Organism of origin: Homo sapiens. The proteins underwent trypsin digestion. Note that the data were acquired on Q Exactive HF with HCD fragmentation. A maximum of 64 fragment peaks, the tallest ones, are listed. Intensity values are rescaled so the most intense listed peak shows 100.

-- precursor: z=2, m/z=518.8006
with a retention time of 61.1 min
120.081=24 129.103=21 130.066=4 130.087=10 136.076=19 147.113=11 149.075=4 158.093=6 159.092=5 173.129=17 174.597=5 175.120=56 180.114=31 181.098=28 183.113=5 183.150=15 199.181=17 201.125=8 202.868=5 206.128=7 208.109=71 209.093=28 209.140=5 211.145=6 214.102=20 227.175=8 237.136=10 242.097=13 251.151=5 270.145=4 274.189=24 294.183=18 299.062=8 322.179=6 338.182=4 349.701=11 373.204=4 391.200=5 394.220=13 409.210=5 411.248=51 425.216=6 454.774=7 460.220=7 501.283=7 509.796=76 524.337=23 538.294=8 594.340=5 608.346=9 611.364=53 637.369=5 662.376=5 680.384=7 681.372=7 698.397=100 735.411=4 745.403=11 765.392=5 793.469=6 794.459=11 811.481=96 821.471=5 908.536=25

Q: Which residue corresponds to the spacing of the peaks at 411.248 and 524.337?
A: Gap of 113.089 observed, consistent with residue mass 113.084 for leucine or isoleucine (L/I).

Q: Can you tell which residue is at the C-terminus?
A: Arginine [R].

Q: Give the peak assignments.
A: y1+ (175.120), y2+ (274.189), y3+ (411.248), y4+ (524.337), y5+ (611.364), y6+ (698.397), y6++ (349.701), y7+ (811.481), y8+ (908.536), y8++ (454.774), y1-NH3+ (158.093), y3-NH3+ (394.220), y5-NH3+ (594.340), y6-H2O+ (680.384), y6-NH3+ (681.372), y7-H2O+ (793.469), y7-NH3+ (794.459), b2-H2O+ (208.109), b2-NH3+ (209.093), b3-NH3+ (322.179), b4-NH3+ (409.210), b6-H2O+ (608.346), b7-H2O+ (745.403), b7-H2O++ (373.204), p-H2O++ (509.796), int(LS-CO) (173.129), int(LS-H2O) (183.113), int(PL-CO) (183.150), int(LS) (201.125), int(HV-CO) (209.140), int(PL) (211.145), int(HV) (237.136), int(IH) (251.151), int(SIH) (338.182), int(SSIH) (425.216)

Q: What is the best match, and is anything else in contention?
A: QPLSSIHVR (99%)

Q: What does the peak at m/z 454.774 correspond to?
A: Peak m/z 454.774 -> y8++: the last 8 residues (PLSSIHVR), charge 2+.

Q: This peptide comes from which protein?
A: Telomere-associated protein RIF1 (RIF1, Q5UIP0), residues 322 to 330.